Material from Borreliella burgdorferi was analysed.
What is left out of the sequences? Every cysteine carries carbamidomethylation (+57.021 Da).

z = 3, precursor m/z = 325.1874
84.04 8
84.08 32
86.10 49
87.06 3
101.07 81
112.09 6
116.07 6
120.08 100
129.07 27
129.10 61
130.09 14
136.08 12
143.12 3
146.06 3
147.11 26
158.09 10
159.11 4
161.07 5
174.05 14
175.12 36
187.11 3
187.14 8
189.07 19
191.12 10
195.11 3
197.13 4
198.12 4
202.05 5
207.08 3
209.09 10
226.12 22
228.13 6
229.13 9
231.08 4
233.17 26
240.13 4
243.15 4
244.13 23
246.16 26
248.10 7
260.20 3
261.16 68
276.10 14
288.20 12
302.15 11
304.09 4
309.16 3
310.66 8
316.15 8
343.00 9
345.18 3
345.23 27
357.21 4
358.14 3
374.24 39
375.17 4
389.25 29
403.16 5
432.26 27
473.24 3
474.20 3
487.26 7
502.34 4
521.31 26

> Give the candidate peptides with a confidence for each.
KN[Deamidated]TGARGLR (0.90)

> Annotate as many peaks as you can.
immonium K-NH3 at 84.08, immonium L/I at 86.10, immonium R-NH3 at 112.09, y1-NH3 at 158.09, y1 at 175.12, b2-H2O at 226.12, b2 at 244.13, y2 at 288.20, b3 at 345.18, y3 at 345.23, b5 at 473.24

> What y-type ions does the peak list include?
y1, y2 and y3.

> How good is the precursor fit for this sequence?
Theory gives m/z 325.1894; the error is then -6.3 ppm.

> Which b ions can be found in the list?
b2, b3 and b5.